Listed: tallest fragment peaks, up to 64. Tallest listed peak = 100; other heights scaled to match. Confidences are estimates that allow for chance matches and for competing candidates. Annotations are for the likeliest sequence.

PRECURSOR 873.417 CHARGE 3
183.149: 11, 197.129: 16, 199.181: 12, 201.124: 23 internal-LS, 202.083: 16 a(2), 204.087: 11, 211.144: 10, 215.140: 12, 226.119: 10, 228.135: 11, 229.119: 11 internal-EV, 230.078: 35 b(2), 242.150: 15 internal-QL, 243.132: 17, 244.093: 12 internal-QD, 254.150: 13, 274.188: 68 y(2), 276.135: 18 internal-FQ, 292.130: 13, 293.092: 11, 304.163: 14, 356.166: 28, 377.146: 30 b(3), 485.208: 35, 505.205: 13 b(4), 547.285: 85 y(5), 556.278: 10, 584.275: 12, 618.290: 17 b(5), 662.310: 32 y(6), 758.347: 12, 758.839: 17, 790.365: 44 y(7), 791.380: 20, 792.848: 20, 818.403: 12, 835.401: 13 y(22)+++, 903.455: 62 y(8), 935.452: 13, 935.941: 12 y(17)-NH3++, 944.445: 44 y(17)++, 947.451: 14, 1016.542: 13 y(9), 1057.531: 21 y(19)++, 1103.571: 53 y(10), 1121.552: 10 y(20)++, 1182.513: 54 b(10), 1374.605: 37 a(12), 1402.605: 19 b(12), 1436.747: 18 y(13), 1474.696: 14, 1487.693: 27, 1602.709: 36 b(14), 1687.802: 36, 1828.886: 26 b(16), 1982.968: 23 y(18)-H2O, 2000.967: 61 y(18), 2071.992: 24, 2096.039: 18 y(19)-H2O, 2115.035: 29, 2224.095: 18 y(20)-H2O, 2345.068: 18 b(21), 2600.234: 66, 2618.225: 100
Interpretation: NDFQLIGIQDGYLSLLQDSGEVR and a calcium ion in place of two protons (+37.947 Da), position not fixed by the fragments
Estimated probability: 90%
Source protein: Eukaryotic translation initiation factor 5A-1 (Eif5a, P63242)
Neutral mass: 2617.229 Da

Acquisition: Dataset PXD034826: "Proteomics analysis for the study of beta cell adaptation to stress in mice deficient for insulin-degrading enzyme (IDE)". This one is from Mus musculus. Experimental condition: strain: NOD; material: pancreatic islets. Proteins were digested with trypsin. MS instrument: timsTOF. The peak lists were processed by MaxQuant, which moves fragments of known charge to their 1+ m/z.